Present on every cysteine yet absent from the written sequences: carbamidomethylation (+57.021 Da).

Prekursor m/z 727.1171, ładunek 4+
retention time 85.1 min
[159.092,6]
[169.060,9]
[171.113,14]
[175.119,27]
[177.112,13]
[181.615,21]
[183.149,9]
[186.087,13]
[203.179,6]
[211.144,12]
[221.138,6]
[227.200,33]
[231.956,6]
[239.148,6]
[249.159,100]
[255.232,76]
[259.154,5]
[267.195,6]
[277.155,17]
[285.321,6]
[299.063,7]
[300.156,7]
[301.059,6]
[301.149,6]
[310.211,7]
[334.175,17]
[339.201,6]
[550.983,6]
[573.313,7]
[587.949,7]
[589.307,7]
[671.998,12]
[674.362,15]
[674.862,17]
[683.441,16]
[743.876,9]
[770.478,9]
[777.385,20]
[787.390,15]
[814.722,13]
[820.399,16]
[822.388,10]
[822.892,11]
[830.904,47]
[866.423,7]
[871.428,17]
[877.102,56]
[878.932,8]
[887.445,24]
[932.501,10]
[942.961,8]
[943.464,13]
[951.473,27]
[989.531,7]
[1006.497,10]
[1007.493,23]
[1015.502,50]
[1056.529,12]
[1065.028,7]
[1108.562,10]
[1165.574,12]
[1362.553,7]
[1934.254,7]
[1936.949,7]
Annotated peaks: 175.119 [y1+] | 743.876 [y11++] | 787.390 [y12++] | 830.904 [y13++] | 887.445 [y14++] | 951.473 [y15++] | 1015.502 [y16++] | 1065.028 [y17++] | 1108.562 [y18++] | 1165.574 [y19++] | 820.399 [y20+++] | 877.102 [y22+++] | 277.155 [b2+] | 334.175 [b3+] | 822.388 [y13-NH3++] | 878.932 [y14-NH3++] | 942.961 [y15-NH3++] | 1006.497 [y16-H2O++] | 1056.529 [y17-NH3++] | 249.159 [a2+] | 171.113 [int. IG] | 300.156 [int. GLE] | 301.149 [int. NSV] | 822.892 [y13-NH3++ isotope] | 943.464 [y15-NH3++ isotope]
Match: YIGLENSVQQLSSFMMEFSRLNRR [0.99]
Modifications: none; Elemental formula: C126H201N37O38S2; Calculated monoisotopic mass: 2904.4375 Da; Mass error: +0.6 ppm; Explained intensity: 53%; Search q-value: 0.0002; Protein: Glycogen [starch] synthase (Glys, Q9VFC8); Taxon: Drosophila melanogaster; Observed mass: 2904.439 Da

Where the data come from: This sample is of Drosophila melanogaster origin. The sample: material: ovary; extract: streptavidin-enriched biotinylated peptides. The enzyme used for digestion was trypsin. MS/MS on Orbitrap Eclipse, fragmentation by HCD.